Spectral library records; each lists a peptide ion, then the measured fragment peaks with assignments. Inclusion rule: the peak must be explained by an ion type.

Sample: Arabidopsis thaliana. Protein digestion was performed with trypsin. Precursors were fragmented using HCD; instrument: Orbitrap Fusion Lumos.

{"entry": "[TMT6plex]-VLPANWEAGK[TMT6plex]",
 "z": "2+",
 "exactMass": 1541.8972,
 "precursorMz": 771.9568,
 "peak_list": {"230.17": [63, "intact tag"],"283.14": [4, "internal-PAN"],"301.24": [28, "a1"],"329.24": [78, "b1"],"376.28": [20, "y1"],"414.33": [12, "a2"],"433.30": [22, "y2"],"442.32": [79, "b2"],"504.34": [31, "y3"],"551.30": [6, "y8(2+)"],"607.84": [7, "y9(2+)"],"610.41": [7, "b4"],"633.38": [17, "y4"],"724.46": [10, "b5"],"763.45": [12, "precursor-17(2+)"],"819.46": [14, "y5"],"910.54": [6, "b6"],"933.50": [16, "y6"],"1004.54": [10, "y7"],"1039.58": [10, "b7"],"1083.58": [4, "y8-18"],"1101.59": [100, "y8"],"1110.62": [6, "b8"],"1214.67": [32, "y9"]}}
Match confidence: very high, 99%